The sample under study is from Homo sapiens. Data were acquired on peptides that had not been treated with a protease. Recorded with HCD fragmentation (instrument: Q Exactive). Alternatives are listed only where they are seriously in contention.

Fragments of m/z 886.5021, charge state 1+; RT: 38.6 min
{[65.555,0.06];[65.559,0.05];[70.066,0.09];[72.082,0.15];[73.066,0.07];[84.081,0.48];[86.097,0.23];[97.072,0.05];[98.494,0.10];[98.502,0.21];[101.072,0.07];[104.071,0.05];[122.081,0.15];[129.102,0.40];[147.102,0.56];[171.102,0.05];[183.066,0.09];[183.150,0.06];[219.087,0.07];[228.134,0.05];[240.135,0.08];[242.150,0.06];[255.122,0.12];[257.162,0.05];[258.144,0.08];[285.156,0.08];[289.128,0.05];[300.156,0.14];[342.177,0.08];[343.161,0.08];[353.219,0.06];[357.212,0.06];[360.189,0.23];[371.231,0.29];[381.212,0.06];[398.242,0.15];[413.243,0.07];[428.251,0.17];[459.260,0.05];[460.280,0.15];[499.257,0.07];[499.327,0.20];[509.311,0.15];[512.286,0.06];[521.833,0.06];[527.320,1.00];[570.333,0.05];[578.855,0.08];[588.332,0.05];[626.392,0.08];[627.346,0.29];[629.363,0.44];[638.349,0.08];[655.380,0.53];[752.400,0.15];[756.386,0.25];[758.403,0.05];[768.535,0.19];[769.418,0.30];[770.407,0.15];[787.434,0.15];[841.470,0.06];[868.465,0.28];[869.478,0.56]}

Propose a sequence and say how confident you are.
{"KEIGVQNV": "99%"}

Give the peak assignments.
  527.320 b5
  869.478 parent-NH3
  655.380 b6
  84.081 Imm-K-NH3
  629.363 y6
  769.418 b7
  371.231 b3
  86.097 Imm-L/I
  360.189 y3
  499.327 a5
  428.251 b4
  509.311 b5-H2O
  752.400 b7-NH3
  72.082 Imm-V
  398.242 IGVQ internal
  300.156 EIG internal
  285.156 GVQ internal
  342.177 y3-H2O
  258.144 b2
  638.349 b6-NH3
  499.257 y5-NH3
  101.072 Imm-Q
  459.260 y4
  228.134 VQ internal
  758.403 y7

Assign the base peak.
The ion observed at m/z 527.320 is b5. It represents the first 5 residues (KEIGV), charge 1+.

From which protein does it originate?
General transcription factor IIF subunit 2 (GTF2F2, P13984), residues 218 to 225.

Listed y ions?
y3, y4, y6 and y7.